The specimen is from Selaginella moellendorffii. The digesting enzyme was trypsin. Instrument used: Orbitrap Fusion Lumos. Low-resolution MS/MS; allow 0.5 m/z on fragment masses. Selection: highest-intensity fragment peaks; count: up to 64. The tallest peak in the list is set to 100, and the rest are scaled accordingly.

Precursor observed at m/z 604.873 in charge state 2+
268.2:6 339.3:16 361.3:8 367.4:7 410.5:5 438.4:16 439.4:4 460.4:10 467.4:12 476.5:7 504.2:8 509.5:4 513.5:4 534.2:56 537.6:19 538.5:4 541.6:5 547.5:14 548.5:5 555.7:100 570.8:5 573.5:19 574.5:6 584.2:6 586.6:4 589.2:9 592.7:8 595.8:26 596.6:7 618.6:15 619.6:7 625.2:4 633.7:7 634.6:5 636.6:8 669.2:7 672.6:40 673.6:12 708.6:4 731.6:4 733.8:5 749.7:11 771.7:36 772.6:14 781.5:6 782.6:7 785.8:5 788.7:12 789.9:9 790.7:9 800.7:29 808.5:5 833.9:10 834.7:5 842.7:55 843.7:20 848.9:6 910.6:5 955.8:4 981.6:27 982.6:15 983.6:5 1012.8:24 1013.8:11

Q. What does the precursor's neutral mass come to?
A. The calculation (m/z − 1.00728) × 2 returns 1207.731 Da.

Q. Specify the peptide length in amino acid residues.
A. Number of residues: 12.

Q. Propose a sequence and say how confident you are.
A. VPGLAVVIVGER
Posterior probability: 0.99

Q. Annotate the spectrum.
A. 361.3 y3 | 460.4 y4 | 573.5 y5 | 672.6 y6 | 771.7 y7 | 842.7 y8 | 955.8 y9 | 1012.8 y10 | 555.7 y11²⁺ | 367.4 b4 | 438.4 b5 | 537.6 b6 | 636.6 b7 | 749.7 b8 | 848.9 b9 | 618.6 b7-H2O | 731.6 b8-H2O | 339.3 a4 | 410.5 a5 | 509.5 a6 | 439.4 b5 13C | 538.5 b6 13C | 574.5 y5 13C | 619.6 b7-H2O 13C | 673.6 y6 13C | 772.6 y7 13C | 843.7 y8 13C | 1013.8 y10 13C

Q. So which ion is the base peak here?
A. The peak at m/z 555.7 is y11²⁺: the last 11 residues (PGLAVVIVGER), charge 2+.